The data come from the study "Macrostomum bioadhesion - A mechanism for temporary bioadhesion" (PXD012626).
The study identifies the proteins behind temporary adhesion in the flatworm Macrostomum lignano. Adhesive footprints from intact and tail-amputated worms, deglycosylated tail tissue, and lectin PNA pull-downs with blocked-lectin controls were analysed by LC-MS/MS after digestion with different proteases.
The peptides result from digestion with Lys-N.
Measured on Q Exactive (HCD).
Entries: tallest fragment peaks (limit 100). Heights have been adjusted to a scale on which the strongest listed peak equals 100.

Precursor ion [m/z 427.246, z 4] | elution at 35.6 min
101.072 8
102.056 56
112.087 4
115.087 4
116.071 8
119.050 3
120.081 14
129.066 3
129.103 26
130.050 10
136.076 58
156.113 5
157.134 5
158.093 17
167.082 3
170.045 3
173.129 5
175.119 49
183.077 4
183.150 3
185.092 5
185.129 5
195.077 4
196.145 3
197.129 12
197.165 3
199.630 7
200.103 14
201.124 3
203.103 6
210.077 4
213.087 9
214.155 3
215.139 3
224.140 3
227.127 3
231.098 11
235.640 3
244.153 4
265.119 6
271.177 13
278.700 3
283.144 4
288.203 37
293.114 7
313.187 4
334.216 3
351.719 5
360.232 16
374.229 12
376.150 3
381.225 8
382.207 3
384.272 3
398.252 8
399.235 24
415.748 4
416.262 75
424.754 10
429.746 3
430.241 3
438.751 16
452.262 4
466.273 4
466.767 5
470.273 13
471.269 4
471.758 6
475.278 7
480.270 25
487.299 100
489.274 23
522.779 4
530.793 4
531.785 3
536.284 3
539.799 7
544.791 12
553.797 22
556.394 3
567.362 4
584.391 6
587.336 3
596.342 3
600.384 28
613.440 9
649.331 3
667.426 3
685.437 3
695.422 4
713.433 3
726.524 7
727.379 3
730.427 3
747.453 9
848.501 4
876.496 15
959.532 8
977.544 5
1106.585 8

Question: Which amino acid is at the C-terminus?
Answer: Arginine (R)

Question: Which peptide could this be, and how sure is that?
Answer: KVRSLYETELAQLR
Estimated confidence: very strong

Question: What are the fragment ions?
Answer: 487.299 (y4) | 416.262 (y3) | 136.076 (imm Y) | 102.056 (imm E) | 175.119 (y1) | 288.203 (y2) | 600.384 (y5) | 399.235 (y3-NH3) | 489.274 (b8^2) | 553.797 (b9^2) | 158.093 (y1-NH3) | 438.751 (b7^2) | 876.496 (b7) | 200.103 (internal AQ) | 271.177 (y2-NH3) | 470.273 (y4-NH3) | 544.791 (b9-H2O^2) | 374.229 (b6^2) | 231.098 (internal ET) | 213.087 (internal ET-H2O) | 747.453 (b6) | 101.072 (imm Q) | 398.252 (y3-H2O) | 1106.585 (b9) | 293.114 (internal YE) | 584.391 (b5) | 265.119 (internal YE-CO) | 203.103 (internal ET-CO) | 157.134 (internal LA-CO) | 173.129 (internal SL-CO) | 977.544 (b8) | 185.129 (internal LA) | 848.501 (a7) | 313.187 (internal LAQ) | 244.153 (y4^2) | 112.087 (imm R-NH3) | 567.362 (b5-NH3) | 556.394 (a5) | 201.124 (internal SL) | 235.640 (y4-NH3^2) | 430.241 (b7-NH3^2) | 384.272 (b3) | 429.746 (b7-H2O^2) | 730.427 (b6-NH3)

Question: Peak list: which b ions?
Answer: b3, b5, b6, b7, b8 and b9.

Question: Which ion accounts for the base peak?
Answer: You are looking at y4 at m/z 487.299, which corresponds to the last 4 residues (AQLR), charge 1+.